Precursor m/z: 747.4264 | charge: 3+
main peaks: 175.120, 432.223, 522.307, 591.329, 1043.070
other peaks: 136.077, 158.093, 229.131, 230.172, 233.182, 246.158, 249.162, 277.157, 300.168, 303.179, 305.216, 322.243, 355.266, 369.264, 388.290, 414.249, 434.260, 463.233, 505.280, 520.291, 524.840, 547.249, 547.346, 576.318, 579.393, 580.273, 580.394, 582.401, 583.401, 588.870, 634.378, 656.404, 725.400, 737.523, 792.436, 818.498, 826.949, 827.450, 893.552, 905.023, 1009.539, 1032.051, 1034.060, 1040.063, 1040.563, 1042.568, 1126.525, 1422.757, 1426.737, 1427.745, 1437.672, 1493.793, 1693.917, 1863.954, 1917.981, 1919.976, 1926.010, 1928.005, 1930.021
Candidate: (tmtpro)-ELSLASNELK(tmtpro)DEGAR [confident]
Molecular formula: C83[13C]14H164N22[15N]4O33
Calculated monoisotopic mass: 2239.2305 Da
Intensity explained: 25%
Bonds covered: 10 of 14
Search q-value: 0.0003
Source protein: Ribonuclease inhibitor (Rnh1, Q91VI7)
Organism: Mus musculus
Neutral mass: 2239.257 Da
Order not shown by the fragments: S6-K10
Peak annotations: 158.093: y1-NH3, 175.120: y1, 229.131: y2-NH3, 246.158: y2, 303.179: y3, 305.216: intact tag, 432.223: y4, 434.260: b1, 547.249: y5, 547.346: b2, 634.378: b3, 818.498: b5, 905.023: b11²⁺, 1422.757: y10, 1493.793: y11, 1693.917: y13

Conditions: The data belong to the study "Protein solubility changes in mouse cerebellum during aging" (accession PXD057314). Sample species: Mus musculus. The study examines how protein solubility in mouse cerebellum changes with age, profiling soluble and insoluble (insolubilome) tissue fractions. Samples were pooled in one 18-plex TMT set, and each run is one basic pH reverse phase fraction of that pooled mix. Enzymatic digestion was performed using trypsin. Instrument: Orbitrap Exploris 480, HCD.